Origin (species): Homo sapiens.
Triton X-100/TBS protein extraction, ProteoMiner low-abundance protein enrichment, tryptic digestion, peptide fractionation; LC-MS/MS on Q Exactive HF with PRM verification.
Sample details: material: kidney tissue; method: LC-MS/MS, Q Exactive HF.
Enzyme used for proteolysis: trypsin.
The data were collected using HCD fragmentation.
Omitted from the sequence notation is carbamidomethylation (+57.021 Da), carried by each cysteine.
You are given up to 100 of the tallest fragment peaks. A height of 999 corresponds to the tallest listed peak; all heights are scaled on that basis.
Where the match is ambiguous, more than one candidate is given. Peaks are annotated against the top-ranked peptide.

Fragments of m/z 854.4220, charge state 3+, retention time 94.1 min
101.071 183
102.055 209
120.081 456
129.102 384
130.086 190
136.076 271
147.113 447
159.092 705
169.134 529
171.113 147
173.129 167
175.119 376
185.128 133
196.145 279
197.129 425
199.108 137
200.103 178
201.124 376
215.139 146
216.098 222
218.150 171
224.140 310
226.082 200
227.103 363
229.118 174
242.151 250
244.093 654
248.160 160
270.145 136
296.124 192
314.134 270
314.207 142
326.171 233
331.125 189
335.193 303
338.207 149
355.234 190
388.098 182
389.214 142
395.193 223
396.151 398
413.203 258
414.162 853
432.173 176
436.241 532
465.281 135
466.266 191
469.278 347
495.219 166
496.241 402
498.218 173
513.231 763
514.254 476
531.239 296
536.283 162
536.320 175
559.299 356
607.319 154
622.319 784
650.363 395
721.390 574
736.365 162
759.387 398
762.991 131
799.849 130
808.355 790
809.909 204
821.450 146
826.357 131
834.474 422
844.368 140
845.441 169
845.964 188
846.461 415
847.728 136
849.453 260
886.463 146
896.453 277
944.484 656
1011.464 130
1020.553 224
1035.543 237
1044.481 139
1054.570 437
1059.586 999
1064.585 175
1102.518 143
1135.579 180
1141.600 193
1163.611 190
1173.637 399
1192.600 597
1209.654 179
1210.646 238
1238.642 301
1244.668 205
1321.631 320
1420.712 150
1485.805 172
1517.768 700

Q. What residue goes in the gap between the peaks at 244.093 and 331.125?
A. Subtraction gives 87.032, which matches the residue mass of serine (S) (87.032).

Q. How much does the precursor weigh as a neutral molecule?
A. First m/z − 1.00728, then × 3: 2560.244 Da.

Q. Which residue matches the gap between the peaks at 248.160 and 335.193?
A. Gap 87.033: serine (S), residue mass 87.032.

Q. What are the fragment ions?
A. 147.113: y1 +K; 248.160: y2 +T; 335.193: y3 +S; 436.241: y4 +T; 622.319: y5 +W; 721.390: y6 +V; 834.474: y7 +L; 1020.553: y8 +W; 1135.579: y9 +D; 1192.600: y10 +G; 1321.631: y11 +E; 1420.712: y12 +V; 1517.768: y13 +P; 759.387: y13 2+; 809.909: y14 2+ +T; 244.093: b2 +NE; 331.125: b3 +S; 432.173: b4 +T; 531.239: b5 +V; 844.368: b8 +PES; 1044.481: b10 +VT; 129.102: y1-H2O; 130.086: y1-NH3; 159.092: y3-H2O 2+; 226.082: b2-H2O; 414.162: b4-H2O; 513.231: b5-H2O; 826.357: b8-H2O; 216.098: a2; 296.124: int(PES-H2O); 314.134: int(PES); 326.171: int(VPE); 413.203: int(VPES); 498.218: int(PVEGD); 514.254: int(PESVT); 102.055: imm E

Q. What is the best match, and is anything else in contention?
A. NESTVPESVTPVEGDWLVWTSTK
Probability correct: 99%
Also possible: none

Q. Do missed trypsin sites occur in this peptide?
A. No site was missed.

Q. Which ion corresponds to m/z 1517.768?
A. m/z 1517.768 is assigned as y13, that is, the last 13 residues (PVEGDWLVWTSTK), charge 1+.